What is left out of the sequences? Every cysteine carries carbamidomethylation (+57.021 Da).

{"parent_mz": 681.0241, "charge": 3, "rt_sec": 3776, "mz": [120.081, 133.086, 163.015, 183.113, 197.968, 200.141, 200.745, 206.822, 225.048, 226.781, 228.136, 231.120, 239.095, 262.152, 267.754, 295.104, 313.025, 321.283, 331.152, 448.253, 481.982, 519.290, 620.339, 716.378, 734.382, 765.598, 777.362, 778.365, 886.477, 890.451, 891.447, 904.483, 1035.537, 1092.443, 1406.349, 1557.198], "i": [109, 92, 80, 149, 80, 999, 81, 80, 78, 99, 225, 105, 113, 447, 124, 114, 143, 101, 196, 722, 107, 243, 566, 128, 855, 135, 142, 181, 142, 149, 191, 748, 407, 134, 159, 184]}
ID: NLNSFFAIVMGLNTASVSR (very likely, 90%)
PTMs: none
Chemical formula: C90H145N25O27S
Calculated mass: 2040.0462 Da
Error: +2.1 ppm
Cleavages seen: 8 of 18
Protein match: Rap guanine nucleotide exchange factor 5 (RAPGEF5, Q92565)
Location: 432-450
Taxon: Homo sapiens
Residues whose order the peaks leave open: N1-L2, N3-V9, G11-L12, S16-V17, S18-R19
Matched peaks: 262.152 -> y2, 448.253 -> y4, 519.290 -> y5, 620.339 -> y6, 734.382 -> y7, 904.483 -> y9, 1035.537 -> y10, 228.136 -> b2, 716.378 -> y7-H2O, 886.477 -> y9-H2O, 777.362 -> b7-NH3, 890.451 -> b8-NH3, 200.141 -> a2, 120.081 -> imm F

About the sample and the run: Sampled organism(s): Homo sapiens. Cleavage enzyme: trypsin. Fragmented by HCD.